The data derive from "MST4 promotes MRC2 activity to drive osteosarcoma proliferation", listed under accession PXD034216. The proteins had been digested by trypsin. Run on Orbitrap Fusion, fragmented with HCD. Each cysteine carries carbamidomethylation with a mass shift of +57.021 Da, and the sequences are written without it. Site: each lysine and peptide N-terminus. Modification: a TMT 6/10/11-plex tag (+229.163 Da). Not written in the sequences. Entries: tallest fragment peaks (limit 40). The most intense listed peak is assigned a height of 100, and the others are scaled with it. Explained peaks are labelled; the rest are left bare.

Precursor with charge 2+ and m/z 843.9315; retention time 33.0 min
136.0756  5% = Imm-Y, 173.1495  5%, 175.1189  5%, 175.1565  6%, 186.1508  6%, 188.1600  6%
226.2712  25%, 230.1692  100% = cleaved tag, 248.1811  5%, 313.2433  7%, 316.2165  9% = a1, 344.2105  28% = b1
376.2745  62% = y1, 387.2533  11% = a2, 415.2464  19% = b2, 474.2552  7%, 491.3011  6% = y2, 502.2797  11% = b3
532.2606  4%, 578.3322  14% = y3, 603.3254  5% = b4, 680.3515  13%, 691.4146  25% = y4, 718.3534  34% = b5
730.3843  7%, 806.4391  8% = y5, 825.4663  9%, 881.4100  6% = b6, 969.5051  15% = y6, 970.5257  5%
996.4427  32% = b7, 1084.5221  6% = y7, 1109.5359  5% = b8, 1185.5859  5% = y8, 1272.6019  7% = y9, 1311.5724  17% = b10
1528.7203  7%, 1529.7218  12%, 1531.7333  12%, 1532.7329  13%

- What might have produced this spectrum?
  NASTDYDLSDK (high, 99%)

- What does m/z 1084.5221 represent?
  m/z 1084.5221: y7, the last 7 residues (DYDLSDK), charge 1+.